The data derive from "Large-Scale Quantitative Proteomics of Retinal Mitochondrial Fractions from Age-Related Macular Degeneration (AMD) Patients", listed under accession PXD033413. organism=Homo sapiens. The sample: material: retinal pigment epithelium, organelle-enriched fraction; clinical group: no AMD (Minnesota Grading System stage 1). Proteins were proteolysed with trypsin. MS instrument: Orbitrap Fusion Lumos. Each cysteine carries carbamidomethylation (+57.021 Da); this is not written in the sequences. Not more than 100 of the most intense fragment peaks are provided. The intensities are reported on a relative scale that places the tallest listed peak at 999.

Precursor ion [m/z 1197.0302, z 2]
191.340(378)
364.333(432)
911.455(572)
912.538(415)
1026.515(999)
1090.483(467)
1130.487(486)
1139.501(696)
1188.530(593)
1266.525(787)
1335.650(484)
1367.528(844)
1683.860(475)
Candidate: VPEGEEACGEAHTPPAVHSNHAP
Reliability: 0.60
Lower-ranked matches: none close
Measured neutral mass: 2392.046 Da
Ions assigned: y10 1026.515, b13 1367.528, b12 1266.525, b22^2 1139.501, precursor-17^2 1188.530, y9-18 911.455, b22-18^2 1130.487, y13 1335.650